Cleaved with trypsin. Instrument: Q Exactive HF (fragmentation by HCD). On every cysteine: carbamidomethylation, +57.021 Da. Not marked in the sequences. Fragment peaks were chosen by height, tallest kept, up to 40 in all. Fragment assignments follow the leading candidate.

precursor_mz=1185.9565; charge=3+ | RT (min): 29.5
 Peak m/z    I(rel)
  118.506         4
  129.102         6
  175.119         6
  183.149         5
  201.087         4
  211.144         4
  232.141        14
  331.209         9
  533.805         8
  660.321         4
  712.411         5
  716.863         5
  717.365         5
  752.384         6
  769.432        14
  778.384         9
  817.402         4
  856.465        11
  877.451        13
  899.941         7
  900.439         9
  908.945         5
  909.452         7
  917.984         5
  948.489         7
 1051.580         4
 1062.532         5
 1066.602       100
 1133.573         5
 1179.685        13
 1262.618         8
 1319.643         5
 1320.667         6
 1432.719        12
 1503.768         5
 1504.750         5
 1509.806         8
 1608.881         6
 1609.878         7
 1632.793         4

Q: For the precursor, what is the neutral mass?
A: 3554.848 Da [(m/z − 1.00728) × 3].

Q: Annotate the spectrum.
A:
* 175.119 = y1
* 183.149 = int IP-CO
* 201.087 = int AE
* 211.144 = int IP
* 232.141 = y2
* 331.209 = y3
* 533.805 = y11(2+)
* 660.321 = b14(2+)
* 712.411 = y7
* 716.863 = b15(2+)
* 717.365 = b15(2+) iso1
* 752.384 = b16(2+)
* 769.432 = y8
* 778.384 = b8
* 856.465 = y9
* 877.451 = b9
* 908.945 = b19-H2O(2+)
* 909.452 = b19-H2O(2+) iso1
* 948.489 = b10
* 1062.532 = b11
* 1066.602 = y11
* 1133.573 = b12
* 1179.685 = y12
* 1262.618 = b13
* 1319.643 = b14
* 1432.719 = b15
* 1503.768 = b16
* 1509.806 = y15
* 1608.881 = y16
* 1609.878 = y16 iso1
* 1632.793 = b17

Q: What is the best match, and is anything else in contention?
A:
#1 HAGDLGNIVANAEGIAETTIVDSQIPLSGPNAVVGR, probability 0.99

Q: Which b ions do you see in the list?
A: b8, b9, b10, b11, b12, b13, b14, b15, b16 and b17.